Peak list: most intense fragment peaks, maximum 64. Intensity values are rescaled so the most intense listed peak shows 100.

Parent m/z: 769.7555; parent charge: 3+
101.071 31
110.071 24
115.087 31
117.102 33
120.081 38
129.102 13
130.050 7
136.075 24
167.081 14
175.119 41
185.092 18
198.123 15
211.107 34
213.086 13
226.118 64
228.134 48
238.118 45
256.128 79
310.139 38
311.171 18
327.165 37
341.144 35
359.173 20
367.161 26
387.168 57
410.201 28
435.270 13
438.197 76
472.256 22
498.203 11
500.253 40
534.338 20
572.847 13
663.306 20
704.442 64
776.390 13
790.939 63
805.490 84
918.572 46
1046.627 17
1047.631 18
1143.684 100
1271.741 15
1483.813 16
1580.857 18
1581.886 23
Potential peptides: {"VQPSAMLPPDQPQITGLVLFR": 0.99}
Modified residues: none
Error: -0.4 ppm
Explained intensity: 76%
Backbone bonds with an ion: 12 of 20
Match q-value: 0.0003
Neutral mass: 2306.245 Da
Residues whose order the peaks leave open: V1-Q2, P3-L7, P9-D10, G16-L17, L19-F20
Labelled peaks: 101.07 [imm. Q]; 120.08 [imm. F]; 167.08 [int PS-H2O]; 175.12 [y1]; 185.09 [int PS]; 198.12 [int QP-CO]; 211.11 [b2-NH3]; 213.09 [int PD]; 226.12 [int QP]; 228.13 [b2]; 238.12 [int PSA-H2O]; 256.13 [int PSA]; 310.14 [int PPD]; 341.14 [int PDQ]; 387.17 [int PSAM]; 435.27 [y3]; 438.20 [int PPDQ]; 500.25 [int PSAML]; 534.34 [y4]; 663.31 [int PPDQPQ]; 704.44 [y6]; 790.94 [y14^2]; 805.49 [y7]; 918.57 [y8]; 1046.63 [y9]; 1047.63 [y9+i]; 1143.68 [y10]; 1271.74 [y11]; 1483.81 [y13]

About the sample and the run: The biological material was derived from Rattus norvegicus. Recorded for this sample: method: nanoLC-MS/MS, data-dependent acquisition, label-free. Digestion was done with trypsin.